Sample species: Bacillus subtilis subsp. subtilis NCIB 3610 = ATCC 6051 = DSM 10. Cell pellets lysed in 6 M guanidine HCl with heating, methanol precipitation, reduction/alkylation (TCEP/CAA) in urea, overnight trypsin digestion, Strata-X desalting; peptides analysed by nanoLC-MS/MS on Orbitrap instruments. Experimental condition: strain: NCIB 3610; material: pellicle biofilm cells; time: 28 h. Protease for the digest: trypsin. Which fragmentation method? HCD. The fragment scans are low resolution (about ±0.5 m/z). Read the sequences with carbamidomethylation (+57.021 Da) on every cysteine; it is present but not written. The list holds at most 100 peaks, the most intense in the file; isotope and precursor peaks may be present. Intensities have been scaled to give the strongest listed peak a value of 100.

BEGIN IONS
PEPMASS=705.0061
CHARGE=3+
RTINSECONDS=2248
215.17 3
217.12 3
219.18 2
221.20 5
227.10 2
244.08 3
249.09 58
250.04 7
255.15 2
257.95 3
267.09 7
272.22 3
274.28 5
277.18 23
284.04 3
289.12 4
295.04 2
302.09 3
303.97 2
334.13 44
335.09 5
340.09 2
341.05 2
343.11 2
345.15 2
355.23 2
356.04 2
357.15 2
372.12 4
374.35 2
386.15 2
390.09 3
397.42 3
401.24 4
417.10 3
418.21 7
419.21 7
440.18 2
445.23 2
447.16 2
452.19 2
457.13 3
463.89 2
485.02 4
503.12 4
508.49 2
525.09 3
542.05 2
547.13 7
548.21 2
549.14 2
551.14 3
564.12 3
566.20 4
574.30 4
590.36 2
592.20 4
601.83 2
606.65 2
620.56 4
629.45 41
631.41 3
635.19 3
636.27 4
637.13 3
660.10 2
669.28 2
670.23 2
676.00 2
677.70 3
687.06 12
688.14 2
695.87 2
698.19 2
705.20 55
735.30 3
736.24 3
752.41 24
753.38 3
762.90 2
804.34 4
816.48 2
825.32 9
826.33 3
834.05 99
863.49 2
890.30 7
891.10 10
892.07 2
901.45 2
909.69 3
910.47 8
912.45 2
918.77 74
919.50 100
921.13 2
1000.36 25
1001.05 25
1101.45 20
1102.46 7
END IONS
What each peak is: 418.21 is y3 +NER, 547.13 is y4 +E, 804.34 is y6 +QE, 1101.45 is y9 +PLS, 629.45 is y10 2+ +R, 687.06 is y11 2+ +D, 752.41 is y12 2+ +M, 834.05 is y13 2+ +Y, 918.77 is y15 2+ +GI, 1000.36 is y16 2+ +Y, 277.18 is b2 +IY, 334.13 is b3 +G, 447.16 is b4 +I, 249.09 is a2, 825.32 is y13-NH3 2+ or y13-H2O 2+, 548.21 is y4 iso1, 1102.46 is y9 iso1
Peptide: IYGIYMDRPLSQEENER (prob. 99%)
Mass error: +0.9 ppm
Matched intensity: 51%
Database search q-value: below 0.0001
From protein: 4'-phosphopantetheinyl transferase Sfp (sfp, P39135)
Position in protein: 3-19
Neutral mass: 2111.996 Da